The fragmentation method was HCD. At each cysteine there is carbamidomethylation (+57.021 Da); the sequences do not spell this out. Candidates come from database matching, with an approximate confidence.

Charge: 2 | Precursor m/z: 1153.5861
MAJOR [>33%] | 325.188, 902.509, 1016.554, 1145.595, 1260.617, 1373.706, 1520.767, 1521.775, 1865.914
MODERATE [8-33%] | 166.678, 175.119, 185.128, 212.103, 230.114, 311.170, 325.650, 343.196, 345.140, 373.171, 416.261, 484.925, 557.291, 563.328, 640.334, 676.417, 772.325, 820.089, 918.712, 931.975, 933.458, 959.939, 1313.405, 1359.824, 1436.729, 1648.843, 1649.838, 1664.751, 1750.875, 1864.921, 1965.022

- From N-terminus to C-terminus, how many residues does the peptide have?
  The peptide has 20 residues.

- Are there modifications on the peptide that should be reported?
  None to report.

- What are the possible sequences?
  LAGTVDTQFIDENPELFQLR
Certainty: 99%
Close rivals: n/a

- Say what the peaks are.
  1260.617 is y10, 902.509 is y7, 1521.775 is y12 isotope, 1016.554 is y8, 1373.706 is y11, 1520.767 is y12, 1145.595 is y9, 325.188 is b4-H2O, 1865.914 is y15 isotope, 1649.838 is y13 isotope, 175.119 is y1, 1864.921 is y15, 343.196 is b4, 557.291 is b6, 416.261 is y3, 676.417 is y5, 563.328 is y4, 212.103 is internal NP, 185.128 is b2, 1648.843 is y13, 345.140 is internal DTQ, 933.458 is b9, 230.114 is internal TQ, 640.334 is b7-H2O, 373.171 is internal GTVD